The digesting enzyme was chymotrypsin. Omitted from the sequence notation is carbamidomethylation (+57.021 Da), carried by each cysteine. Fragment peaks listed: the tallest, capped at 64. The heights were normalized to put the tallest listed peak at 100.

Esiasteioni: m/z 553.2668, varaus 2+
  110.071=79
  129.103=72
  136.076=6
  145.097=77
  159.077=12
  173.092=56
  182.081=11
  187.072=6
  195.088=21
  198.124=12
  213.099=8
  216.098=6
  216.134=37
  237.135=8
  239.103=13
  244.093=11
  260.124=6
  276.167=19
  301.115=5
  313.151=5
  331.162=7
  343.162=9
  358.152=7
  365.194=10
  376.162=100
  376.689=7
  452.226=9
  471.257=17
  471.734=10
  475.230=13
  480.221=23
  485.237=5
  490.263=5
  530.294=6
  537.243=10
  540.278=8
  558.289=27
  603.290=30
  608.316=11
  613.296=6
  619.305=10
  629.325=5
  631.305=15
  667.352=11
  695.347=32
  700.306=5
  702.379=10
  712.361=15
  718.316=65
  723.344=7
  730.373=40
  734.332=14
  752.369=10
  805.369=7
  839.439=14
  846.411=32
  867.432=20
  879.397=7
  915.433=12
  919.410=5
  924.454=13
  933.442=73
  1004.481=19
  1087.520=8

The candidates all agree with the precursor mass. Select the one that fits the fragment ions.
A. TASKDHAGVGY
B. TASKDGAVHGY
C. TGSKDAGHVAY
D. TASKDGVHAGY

B fits best. Number of matched b and y ions: 11 for A, 15 for B, 4 for C and 11 for D.

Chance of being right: 0.99
Peaks accounted for: 182.081 y1, 239.103 y2, 376.162 y3, 475.230 y4, 603.290 y6, 718.316 y7, 846.411 y8, 933.442 y9, 1004.481 y10, 173.092 b2, 260.124 b3, 631.305 b7, 730.373 b8, 867.432 b9, 924.454 b10, 358.152 y3-H2O, 700.306 y7-H2O, 915.433 y9-H2O, 485.237 b5-H2O, 613.296 b7-H2O, 712.361 b8-H2O, 145.097 a2, 702.379 a8, 839.439 a9, 159.077 internal AS, 195.088 internal HG, 198.124 internal SK-H2O, 216.134 internal SK, 237.135 internal VH, 244.093 internal DGA, 313.151 internal SKD-H2O, 331.162 internal SKD, 343.162 internal DGAV, 365.194 internal GAVH, 110.071 imm H, 136.076 imm Y